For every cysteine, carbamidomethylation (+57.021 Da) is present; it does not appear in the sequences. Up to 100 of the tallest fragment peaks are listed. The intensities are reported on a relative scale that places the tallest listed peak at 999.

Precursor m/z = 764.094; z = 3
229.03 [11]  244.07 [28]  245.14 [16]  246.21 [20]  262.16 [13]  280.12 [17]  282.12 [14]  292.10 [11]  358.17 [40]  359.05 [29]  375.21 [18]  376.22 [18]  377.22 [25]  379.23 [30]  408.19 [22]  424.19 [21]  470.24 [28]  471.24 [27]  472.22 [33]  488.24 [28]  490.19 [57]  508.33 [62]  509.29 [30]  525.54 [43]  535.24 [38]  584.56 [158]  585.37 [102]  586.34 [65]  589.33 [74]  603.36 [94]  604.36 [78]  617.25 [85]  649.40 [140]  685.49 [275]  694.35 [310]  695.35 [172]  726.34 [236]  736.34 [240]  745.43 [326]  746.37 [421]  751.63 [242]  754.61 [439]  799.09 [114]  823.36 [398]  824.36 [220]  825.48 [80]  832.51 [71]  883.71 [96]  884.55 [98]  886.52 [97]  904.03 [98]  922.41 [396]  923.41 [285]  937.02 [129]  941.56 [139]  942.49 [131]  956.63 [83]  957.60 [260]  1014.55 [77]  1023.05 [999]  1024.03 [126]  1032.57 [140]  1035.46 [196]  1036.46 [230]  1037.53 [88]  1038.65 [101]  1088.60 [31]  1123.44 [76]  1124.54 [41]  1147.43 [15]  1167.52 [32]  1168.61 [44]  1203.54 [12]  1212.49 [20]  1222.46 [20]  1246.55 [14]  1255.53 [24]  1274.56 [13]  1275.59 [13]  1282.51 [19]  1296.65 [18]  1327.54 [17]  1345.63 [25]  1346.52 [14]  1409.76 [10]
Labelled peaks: 246.21 is b_2, 377.22 is b_3, 379.23 is y_3, 508.33 is y_4, 584.56 is y_10++, 694.35 is y_6, 695.35 is y_6 13C, 799.09 is b_13++, 823.36 is y_7, 824.36 is y_7 13C, 922.41 is y_8, 923.41 is y_8 13C, 956.63 is b_16++, 957.60 is y_16++, 1023.05 is y_17++, 1035.46 is y_9, 1123.44 is b_9, 1124.54 is b_9 13C, 1167.52 is y_10, 1255.53 is b_10, 1296.65 is y_11, 1409.76 is y_12
Top hit: IK[Label:2H(4)]MFNQDIEK[Label:2H(4)]LVEGEEVVR[Label:13C(6)] (99%)
Modifications: a SILAC label on K2, a SILAC label on K10 and a heavy SILAC label on R19; Chemical formula: C94[13C]6H158[2H]8N26O32S; Calculated mass: 2289.2586 Da; Matched intensity: 42%; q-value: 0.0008; Precursor neutral mass: 2289.260 Da; Residues whose order the peaks leave open: I1-K2, F4-D7, G14-E15, V17-R19

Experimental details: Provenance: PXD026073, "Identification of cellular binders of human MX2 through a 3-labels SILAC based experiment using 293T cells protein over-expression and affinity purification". The sample originates from Homo sapiens. Conditions of this sample: strain: 293T; material: cell lysate; extract: streptavidin affinity purification. enzyme=trypsin. Instrument used: LTQ Orbitrap Velos. Fragment m/z values are accurate only to about 0.5.